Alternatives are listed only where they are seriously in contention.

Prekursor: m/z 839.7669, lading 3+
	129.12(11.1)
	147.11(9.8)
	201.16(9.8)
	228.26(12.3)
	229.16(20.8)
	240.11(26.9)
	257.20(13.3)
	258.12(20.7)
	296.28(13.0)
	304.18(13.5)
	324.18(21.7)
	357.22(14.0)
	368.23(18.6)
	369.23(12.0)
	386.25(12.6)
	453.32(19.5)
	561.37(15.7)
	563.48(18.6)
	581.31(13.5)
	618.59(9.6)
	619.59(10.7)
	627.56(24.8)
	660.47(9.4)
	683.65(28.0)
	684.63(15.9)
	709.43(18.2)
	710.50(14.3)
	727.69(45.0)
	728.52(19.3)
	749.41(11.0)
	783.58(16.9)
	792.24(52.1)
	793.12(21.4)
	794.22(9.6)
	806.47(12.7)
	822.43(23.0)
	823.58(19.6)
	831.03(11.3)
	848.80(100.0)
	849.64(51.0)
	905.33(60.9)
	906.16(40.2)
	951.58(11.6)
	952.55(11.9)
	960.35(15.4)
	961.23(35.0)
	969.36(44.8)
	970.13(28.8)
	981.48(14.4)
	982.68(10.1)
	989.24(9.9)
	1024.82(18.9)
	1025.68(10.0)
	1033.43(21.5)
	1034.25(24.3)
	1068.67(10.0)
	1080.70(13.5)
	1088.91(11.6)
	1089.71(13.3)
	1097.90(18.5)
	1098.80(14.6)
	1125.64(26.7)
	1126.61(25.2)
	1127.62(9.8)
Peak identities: 304.18 y(2) +ER, 561.37 y(4) +KE, 660.47 y(5) +V, 981.48 y(8) +GTY, 1068.67 y(9) +S, 1125.64 y(10) +G, 627.56 y(11)(2+) +Q, 727.69 y(13)(2+) +SI, 792.24 y(14)(2+) +E, 848.80 y(15)(2+) +L, 905.33 y(16)(2+) +I, 969.36 y(17)(2+) +Q, 1033.43 y(18)(2+) +Q, 1097.90 y(19)(2+) +E, 324.18 b(3) +(-17.03)-QLV, 453.32 b(4) +E, 581.31 b(5) +Q, 709.43 b(6) +Q, 822.43 b(7) +I, 806.47 y(6)-NH3, 1034.25 b(19)-H2O(2+), 296.28 a(3), 563.48 y(10)(2+) or b(5)-H2O, 982.68 y(8) 13C
Matches:
1. (-17.03)-QLVEQQILESIQGSGTYVKEER (almost certain)
Modified residues: cyclisation to pyroglutamate on the N-terminus | Formula: C109H177N29O39 | Precursor mass error: +1.2 ppm | Backbone bonds with an ion: 14 of 21 | Precursor neutral mass: 2516.279 Da | Order not shown by the fragments: Q1-V3, S10-I11, G15-Y17, K19-E20, E21-R22

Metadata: Digestion of the proteins employed trypsin. Measured on Orbitrap Fusion (HCD). Fragments were measured at unit resolution, so match them within 0.5 m/z.